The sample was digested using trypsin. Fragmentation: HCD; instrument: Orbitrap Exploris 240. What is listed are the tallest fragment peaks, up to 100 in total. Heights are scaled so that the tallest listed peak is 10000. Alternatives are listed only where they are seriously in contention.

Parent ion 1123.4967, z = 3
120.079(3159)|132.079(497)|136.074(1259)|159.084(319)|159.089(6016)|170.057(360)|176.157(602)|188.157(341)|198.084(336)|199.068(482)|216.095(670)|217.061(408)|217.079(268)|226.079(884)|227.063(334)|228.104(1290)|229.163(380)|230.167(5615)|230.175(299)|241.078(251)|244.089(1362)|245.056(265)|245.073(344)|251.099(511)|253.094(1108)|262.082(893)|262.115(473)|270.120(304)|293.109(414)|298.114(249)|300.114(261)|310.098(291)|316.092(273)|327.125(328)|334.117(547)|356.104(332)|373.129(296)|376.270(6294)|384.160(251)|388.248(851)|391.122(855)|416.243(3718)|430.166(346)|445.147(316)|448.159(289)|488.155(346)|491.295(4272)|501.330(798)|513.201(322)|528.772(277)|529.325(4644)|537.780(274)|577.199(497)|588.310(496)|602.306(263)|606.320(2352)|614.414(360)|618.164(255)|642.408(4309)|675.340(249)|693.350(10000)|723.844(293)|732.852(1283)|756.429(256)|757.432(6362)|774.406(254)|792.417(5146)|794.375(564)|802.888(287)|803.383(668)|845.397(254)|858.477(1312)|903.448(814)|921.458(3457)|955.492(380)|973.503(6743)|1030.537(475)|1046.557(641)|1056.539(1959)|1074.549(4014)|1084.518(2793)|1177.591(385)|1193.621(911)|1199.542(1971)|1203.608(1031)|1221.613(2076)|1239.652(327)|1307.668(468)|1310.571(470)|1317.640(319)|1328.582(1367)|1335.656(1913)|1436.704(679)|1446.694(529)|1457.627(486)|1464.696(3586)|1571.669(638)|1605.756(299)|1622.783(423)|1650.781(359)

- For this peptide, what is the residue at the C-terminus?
  Lysine, i.e. K.

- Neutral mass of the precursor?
  Applying (m/z − 1.00728) × 3 yields 3367.468 Da.

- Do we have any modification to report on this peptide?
  Affirmative: a TMT 6/10/11-plex tag on the N-terminus, oxidation on M12 and a TMT 6/10/11-plex tag on K23.

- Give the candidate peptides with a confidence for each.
  (+229.16)-WILDTDTFNEWM(+15.99)NEEDYEVSDDK(+229.16)
Confidence in the match: confident
Competing matches: none

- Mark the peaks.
  immonium F at 120.08; immonium Y at 136.07; immonium W at 159.09; int. DT-H2O at 199.07; int. NE-CO at 216.10; int. DT at 217.08; int. NE-H2O at 226.08; int. ED-H2O at 227.06; whole tag at 230.17; int. NE at 244.09; int. ED at 245.07; int. M(+15.99)N at 262.08; int. FN at 262.12; int. YE at 293.11; int. WM(+15.99) at 334.12; int. NEE at 373.13; y1 at 376.27; a1 at 388.25; int. M(+15.99)NE at 391.12; b1 at 416.24; int. NEW at 430.17; int. WM(+15.99)N at 448.16; int. NEED at 488.16; y2 at 491.30; a2 at 501.33; b2 at 529.33; int. NEWM(+15.99) at 577.20; y3-H2O at 588.31; y3 at 606.32; a3 at 614.41; b3 at 642.41; y4-H2O at 675.34; y4 at 693.35; b4 at 757.43; y5-H2O at 774.41; y5 at 792.42; b5 at 858.48; y6-H2O at 903.45; y6 at 921.46; b6-H2O at 955.49; b6 at 973.50; a7 at 1046.56; b7-H2O at 1056.54; b7 at 1074.55; y7 at 1084.52; a8 at 1193.62; y8 at 1199.54; b8-H2O at 1203.61; b8 at 1221.61; a9 at 1307.67; y9-H2O at 1310.57; b9-H2O at 1317.64; y9 at 1328.58; b9 at 1335.66; a10 at 1436.70; b10-H2O at 1446.69; y10 at 1457.63; b10 at 1464.70; y11 at 1571.67; a11 at 1622.78; b11 at 1650.78

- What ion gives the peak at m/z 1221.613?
  It is b8 at m/z 1221.613: the first 8 residues (WILDTDTF), charge 1+.

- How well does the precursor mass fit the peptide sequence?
  Against the calculated m/z of 1123.5113, the error is -13.0 ppm.

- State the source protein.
  SWI/SNF complex subunit SMARCC2 (Smarcc2, Q6PDG5), residues 241 to 263.